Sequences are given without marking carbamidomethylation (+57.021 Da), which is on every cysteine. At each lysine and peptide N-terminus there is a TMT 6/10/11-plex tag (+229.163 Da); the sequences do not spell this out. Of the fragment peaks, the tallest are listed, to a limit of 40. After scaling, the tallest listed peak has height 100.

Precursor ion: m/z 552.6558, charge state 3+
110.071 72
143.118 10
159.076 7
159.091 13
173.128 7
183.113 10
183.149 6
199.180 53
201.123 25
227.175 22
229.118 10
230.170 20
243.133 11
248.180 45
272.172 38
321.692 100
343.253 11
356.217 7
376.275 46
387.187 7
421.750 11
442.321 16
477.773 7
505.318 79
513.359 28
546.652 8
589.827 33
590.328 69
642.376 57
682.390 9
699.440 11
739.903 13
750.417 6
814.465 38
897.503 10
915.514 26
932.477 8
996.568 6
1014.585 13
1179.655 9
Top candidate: LVAWDTVHEK - very strong, 99%
Precursor mass error: +0.4 ppm | Matched intensity: 62% | Cleavages seen: 9 of 9 | Neutral mass: 1654.946 Da | Order not fixed by the main ion series: none
Fragment annotation: 110.071: immonium H | 159.091: immonium W | 173.128: int. TV-CO | 183.113: int. TV-H2O | 201.123: int. TV | 230.170: cleaved tag | 321.692: y3++ | 343.253: b1 | 376.275: y1 | 421.750: y5++ | 442.321: b2 | 505.318: y2 | 513.359: b3 | 546.652: precursor-H2O+++ | 642.376: y3 | 699.440: b4 | 814.465: b5 | 897.503: b6-H2O | 915.514: b6 | 996.568: b7-H2O | 1014.585: b7

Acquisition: Species of origin: Oceanidesulfovibrio marinus. The sample: run type: fraction series; strain: CS1; material: cells. The digesting enzyme was trypsin. Instrument: Q Exactive Plus (fragmentation by HCD).